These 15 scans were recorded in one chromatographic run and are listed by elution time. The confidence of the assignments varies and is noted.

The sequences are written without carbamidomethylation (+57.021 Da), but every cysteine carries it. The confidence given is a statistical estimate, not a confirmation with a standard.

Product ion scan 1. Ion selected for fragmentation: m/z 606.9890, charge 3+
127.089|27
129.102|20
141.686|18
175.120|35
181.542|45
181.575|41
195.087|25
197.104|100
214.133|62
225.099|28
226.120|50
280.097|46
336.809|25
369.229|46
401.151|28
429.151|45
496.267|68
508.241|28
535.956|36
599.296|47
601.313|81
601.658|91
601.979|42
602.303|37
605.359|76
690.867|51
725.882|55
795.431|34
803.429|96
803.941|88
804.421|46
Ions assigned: y1+ 175.12, b2-NH3+ 197.10, b2+ 214.13, int PQ 226.12, y3+ 369.23, b5+ 496.27, y15+++ 535.96, b12++ 599.30, parent-NH3+++ 601.31, y5-NH3+ 605.36, y13++ 690.87, b14++ 725.88, y15++ 803.43
Putative IDs:
* GRPQGPPQQGGHPRPPR (prob. 90%)

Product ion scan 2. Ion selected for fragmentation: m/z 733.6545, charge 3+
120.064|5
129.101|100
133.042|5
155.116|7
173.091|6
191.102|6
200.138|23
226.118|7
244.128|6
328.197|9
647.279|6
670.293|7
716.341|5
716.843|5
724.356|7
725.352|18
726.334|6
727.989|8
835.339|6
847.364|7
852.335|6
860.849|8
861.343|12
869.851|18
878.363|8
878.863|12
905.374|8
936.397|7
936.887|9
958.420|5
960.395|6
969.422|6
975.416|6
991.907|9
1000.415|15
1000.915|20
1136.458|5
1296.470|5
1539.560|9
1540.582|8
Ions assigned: y1+ 120.06, immonium C(cam) 133.04, y2-H2O+ 173.09, y2+ 191.10, b2+ 200.14, y3-H2O+ 244.13, b3+ 328.20, parent-NH3+++ 727.99, y8-H2O+ 847.36, b14-H2O++ 860.85, b14-NH3++ 861.34, b14++ 869.85, y15++ 878.86, y16++ 936.40, b16-H2O++ 960.40, b16++ 969.42, y17-NH3++ 991.91, y17++ 1000.42, y17++ isotope 1000.92
Putative IDs:
* AKQDSCRSQLCECDKAAAT (prob. 90%)

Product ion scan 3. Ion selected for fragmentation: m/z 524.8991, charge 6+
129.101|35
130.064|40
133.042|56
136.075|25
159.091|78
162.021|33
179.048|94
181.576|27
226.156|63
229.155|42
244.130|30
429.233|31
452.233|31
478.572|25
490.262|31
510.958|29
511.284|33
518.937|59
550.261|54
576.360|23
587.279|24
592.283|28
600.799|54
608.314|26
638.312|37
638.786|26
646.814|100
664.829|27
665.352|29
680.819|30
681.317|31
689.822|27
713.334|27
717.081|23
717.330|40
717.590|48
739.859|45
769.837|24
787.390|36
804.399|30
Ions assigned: immonium C(cam) 133.04, immonium Y 136.08, immonium W 159.09, y1+ 179.05, b4+ 576.36, b10++ 646.81, b11++ 739.86
Putative IDs:
* RYKKPECQSDWQCPGKKRCCPDTC (prob. 60%)

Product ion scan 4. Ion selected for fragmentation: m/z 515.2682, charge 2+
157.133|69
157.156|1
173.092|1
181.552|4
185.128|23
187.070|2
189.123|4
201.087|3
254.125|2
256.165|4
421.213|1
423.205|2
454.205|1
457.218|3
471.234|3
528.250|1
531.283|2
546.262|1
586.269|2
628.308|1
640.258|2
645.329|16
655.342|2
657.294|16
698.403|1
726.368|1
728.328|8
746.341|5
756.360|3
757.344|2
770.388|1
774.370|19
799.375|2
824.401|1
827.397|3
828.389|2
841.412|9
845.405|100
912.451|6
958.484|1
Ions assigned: a2+ 157.13, int AE-CO 173.09, b2+ 185.13, int AD 187.07, y2+ 189.12, int AE 201.09, b3+ 256.17, b8++ 421.21, y8++ 423.21, y9-NH3++ 471.23, y5+ 531.28, y6-NH3+ 628.31, y6+ 645.33, b6+ 655.34, y7-H2O+ 756.36, y7-NH3+ 757.34, y7+ 774.37, b8-NH3+ 824.40, y8-H2O+ 827.40, y8-NH3+ 828.39, b8+ 841.41, y8+ 845.41, b9+ 912.45, y9+ 958.48
Putative IDs:
* AIAENRADAV (prob. 99%)

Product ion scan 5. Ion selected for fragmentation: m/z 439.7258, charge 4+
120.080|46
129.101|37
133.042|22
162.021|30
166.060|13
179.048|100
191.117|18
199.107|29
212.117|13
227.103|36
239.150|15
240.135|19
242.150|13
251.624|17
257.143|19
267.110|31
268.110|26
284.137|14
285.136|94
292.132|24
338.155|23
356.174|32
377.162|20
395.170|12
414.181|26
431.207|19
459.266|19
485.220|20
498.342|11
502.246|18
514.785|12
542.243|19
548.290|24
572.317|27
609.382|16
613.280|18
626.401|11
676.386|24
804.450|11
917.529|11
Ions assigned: immonium F 120.08, y1+ 179.05, a2+ 191.12, int PE-CO 199.11, int PE 227.10, int LQ 242.15, int FH-CO 257.14, int HE 267.11, int FH 285.14, y2+ 292.13, b3-H2O+ 338.16, b3+ 356.17, int HEQ-H2O 377.16, int HEQ 395.17, int FHE 414.18, y7++ 459.27, b4+ 485.22, int LQKK 498.34, y8-H2O++ 514.79, int FHEQ 542.24, y4+ 548.29, y9++ 572.32, b5+ 613.28, y5+ 676.39, y6+ 804.45, y7+ 917.53
Putative IDs:
* AFHEQPELQKKQLC (prob. 99%)

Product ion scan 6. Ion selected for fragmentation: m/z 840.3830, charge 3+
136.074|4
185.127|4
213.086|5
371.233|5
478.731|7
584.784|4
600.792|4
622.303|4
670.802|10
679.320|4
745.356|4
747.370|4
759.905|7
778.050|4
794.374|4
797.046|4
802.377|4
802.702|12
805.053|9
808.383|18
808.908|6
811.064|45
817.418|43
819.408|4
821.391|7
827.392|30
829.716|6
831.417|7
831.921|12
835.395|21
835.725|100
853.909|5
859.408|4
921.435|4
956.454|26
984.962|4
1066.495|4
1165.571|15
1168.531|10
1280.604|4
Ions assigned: immonium Y 136.07, b2+ 185.13, y3+ 371.23, y8++ 478.73, y6+ 745.36, y7+ 859.41, y8+ 956.45, y10+ 1168.53
Putative IDs:
* LAENYKSQQSSDPDPNCVDRPV (prob. 90%)

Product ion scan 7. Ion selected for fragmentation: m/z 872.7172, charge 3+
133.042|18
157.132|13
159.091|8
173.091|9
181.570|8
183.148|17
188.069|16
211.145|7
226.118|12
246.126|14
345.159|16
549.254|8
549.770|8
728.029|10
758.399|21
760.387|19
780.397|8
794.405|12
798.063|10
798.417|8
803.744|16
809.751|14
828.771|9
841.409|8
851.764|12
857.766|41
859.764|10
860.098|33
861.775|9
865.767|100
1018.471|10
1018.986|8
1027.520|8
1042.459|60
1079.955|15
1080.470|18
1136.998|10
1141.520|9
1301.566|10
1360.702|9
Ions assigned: immonium C(cam) 133.04, a2+ 157.13, b3+ 345.16, y8+ 1042.46, y18++ 1079.96, y9+ 1141.52, y10+ 1301.57
Putative IDs:
* ALCIGDEQGENKCVPNSNERYY (prob. 60%)

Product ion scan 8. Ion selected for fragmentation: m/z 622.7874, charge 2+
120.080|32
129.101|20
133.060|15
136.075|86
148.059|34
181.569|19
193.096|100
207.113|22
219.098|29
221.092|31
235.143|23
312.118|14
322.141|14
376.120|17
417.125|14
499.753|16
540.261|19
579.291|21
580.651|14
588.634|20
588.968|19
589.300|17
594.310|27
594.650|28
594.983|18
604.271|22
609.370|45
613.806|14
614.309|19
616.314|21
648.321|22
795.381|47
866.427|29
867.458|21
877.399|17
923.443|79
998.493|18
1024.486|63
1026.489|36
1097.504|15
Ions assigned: immonium F 120.08, immonium Y 136.08, y1+ 148.06, a2+ 193.10, y2+ 219.10, b2+ 221.09, b3+ 322.14, b10-H2O++ 540.26, y5+ 648.32, y6+ 795.38, y7+ 866.43, y8+ 923.44, a9+ 998.49, y9+ 1024.49, b9+ 1026.49, b10+ 1097.50
Putative IDs:
* GYTGAFRCLAE (prob. 99%)

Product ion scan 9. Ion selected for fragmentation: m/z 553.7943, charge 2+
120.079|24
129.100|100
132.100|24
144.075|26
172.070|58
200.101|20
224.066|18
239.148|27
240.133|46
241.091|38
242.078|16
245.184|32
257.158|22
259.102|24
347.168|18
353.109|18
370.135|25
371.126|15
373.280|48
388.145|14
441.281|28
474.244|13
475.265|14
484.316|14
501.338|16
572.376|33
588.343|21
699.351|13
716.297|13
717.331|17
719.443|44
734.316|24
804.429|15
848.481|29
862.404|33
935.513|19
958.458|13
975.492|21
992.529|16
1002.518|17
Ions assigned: immonium F 120.08, y1+ 132.10, a2+ 144.08, b2+ 172.07, int AQ 200.10, b3-H2O+ 241.09, b3-NH3+ 242.08, y2+ 245.18, int QK 257.16, b3+ 259.10, int FAQ 347.17, b4-H2O+ 370.14, b4-NH3+ 371.13, y3+ 373.28, b4+ 388.15, int AQKL 441.28, int FAQK 475.27, y4-NH3+ 484.32, y4+ 501.34, y5+ 572.38, b7-H2O+ 716.30, y6+ 719.44, b7+ 734.32, y7+ 848.48, b8+ 862.40, y8+ 935.51, b9-NH3+ 958.46, b9+ 975.49, y9+ 992.53
Putative IDs:
* NGSEFAQKLL (prob. 99%)

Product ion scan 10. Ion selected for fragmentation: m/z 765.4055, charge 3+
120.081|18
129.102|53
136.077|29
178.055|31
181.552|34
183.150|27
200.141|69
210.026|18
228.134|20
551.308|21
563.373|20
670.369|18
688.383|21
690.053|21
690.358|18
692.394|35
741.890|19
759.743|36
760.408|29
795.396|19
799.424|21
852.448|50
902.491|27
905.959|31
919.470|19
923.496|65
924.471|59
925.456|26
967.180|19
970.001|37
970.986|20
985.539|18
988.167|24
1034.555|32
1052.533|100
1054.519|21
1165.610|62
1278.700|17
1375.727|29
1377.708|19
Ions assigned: immonium F 120.08, y1-H2O+ 129.10, a2+ 200.14, b2+ 228.13, y4+ 563.37, y11++ 688.38, parent-NH3+++ 759.74, y6+ 852.45, y15++ 905.96, b8+ 919.47, y7+ 923.50, y16++ 970.00, y8+ 1052.53, y9+ 1165.61, y10+ 1278.70, y11+ 1375.73
Putative IDs:
* NLKKCSTSPLLEACEFLRK (prob. 99%)

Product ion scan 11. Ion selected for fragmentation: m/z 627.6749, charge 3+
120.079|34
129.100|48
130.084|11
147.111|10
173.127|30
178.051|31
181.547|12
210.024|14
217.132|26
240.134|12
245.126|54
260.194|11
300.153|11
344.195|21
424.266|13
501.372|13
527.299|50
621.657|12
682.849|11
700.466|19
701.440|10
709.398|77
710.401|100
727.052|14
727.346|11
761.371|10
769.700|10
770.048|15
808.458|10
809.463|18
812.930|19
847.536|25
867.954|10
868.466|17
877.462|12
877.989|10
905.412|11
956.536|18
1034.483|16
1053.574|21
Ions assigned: b2++ 129.10, y1-NH3+ 130.08, y1+ 147.11, y2+ 260.19, parent-H2O+++ 621.66, y11++ 682.85, b14++ 867.95
Putative IDs:
* KKIM(+15.99)EKQNIEYEALK (prob. 85%)

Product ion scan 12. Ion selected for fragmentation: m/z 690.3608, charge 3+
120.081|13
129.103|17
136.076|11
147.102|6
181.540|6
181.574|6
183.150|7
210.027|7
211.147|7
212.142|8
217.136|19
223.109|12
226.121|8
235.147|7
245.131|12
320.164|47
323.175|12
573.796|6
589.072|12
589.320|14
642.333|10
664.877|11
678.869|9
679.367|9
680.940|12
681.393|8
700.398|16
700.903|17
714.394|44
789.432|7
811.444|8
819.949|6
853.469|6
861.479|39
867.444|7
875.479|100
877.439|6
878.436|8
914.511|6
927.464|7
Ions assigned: immonium F 120.08, immonium Y 136.08, int PL-CO 183.15, int PL 211.15, int PF-CO 217.14, y2+ 223.11, int PQ 226.12, int PF 245.13, y3+ 320.16, int PPQ 323.18, b11++ 573.80, y6+ 642.33, b13++ 678.87, b13++ isotope 679.37, b14++ 714.39, b16++ 811.44, b17++ 875.48, b8-H2O+ 877.44, b8-NH3+ 878.44
Putative IDs:
* (-17.03)-QRGPRGPYPPGPLAPPQPFG (prob. 90%)

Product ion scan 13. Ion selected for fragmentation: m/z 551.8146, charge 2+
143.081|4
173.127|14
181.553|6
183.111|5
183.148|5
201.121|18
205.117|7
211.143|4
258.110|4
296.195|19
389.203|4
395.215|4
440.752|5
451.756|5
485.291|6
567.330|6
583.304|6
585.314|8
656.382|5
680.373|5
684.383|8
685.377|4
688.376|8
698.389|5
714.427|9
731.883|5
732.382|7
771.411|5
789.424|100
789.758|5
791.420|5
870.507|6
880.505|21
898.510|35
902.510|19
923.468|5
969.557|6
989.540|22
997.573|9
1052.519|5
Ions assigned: a2+ 173.13, b2-H2O+ 183.11, int LP-CO 183.15, b2+ 201.12, y2+ 205.12, int LP 211.14, b3-H2O+ 296.20, y4+ 389.20, y7++ 395.22, b8-H2O++ 440.75, y8++ 451.76, int PRFPS 585.31, int PRFPSV 684.38, b6+ 714.43, y7-H2O+ 771.41, y7+ 789.42, b8-H2O+ 880.51, b8+ 898.51, y8+ 902.51, y9+ 989.54, b9+ 997.57
Putative IDs:
* LSLPRFPSVS (prob. 99%)

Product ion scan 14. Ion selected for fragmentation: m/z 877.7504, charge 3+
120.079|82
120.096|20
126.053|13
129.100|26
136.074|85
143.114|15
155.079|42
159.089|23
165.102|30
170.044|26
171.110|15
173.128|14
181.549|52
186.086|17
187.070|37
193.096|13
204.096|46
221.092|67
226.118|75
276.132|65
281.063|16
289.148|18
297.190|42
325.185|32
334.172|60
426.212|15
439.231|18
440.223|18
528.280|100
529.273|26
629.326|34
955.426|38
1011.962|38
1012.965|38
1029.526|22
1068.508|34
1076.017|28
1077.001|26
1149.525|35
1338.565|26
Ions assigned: immonium F 120.08, immonium Y 136.07, int PG 155.08, immonium W 159.09, int GI 171.11, y2-H2O+ 186.09, y2-NH3+ 187.07, a2+ 193.10, y2+ 204.10, b2+ 221.09, int PGA 226.12, int FQ 276.13, int PGAV 325.19, b3+ 334.17, y6+ 528.28, y7+ 629.33, y17++ 955.43, y18++ 1011.96, y19++ 1076.02, y20++ 1149.53
Putative IDs:
* YGIFQINSRYWCNDGKTPGAVNA (prob. 90%)

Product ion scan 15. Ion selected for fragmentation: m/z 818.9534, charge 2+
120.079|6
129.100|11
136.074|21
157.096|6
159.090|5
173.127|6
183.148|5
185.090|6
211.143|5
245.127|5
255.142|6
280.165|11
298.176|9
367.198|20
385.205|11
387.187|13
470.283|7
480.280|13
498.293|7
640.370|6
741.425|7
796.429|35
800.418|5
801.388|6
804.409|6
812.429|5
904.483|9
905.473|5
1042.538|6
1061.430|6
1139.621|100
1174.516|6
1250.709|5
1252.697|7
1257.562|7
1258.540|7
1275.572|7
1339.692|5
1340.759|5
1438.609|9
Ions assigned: immonium F 120.08, a2+ 157.10, int PL-CO 183.15, b2+ 185.09, int PL 211.14, int PF 245.13, b3-H2O+ 280.17, b3+ 298.18, b4-H2O+ 367.20, b4+ 385.21, y4+ 387.19, b5-H2O+ 480.28, b5+ 498.29, y8+ 796.43, y11+ 1139.62, b12+ 1250.71, y12+ 1252.70
Putative IDs:
* SPLSLPFVPGRVPPSS (prob. 90%)

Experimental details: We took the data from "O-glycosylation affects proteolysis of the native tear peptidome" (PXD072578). Origin (species): Homo sapiens. Endogenous (native) tear fluid peptides were profiled to characterise circulating O-glycopeptides and how O-glycan proximity affects proteolytic cleavage. Tear fluid from two individual donors and one pooled sample was analysed label-free without enzymatic digestion. Recorded for this sample: material: tear fluid; extract: endogenous peptides (10 kDa filtrate). The peptides were analyzed without enzymatic digestion. Precursors were fragmented using HCD; instrument: Orbitrap Eclipse.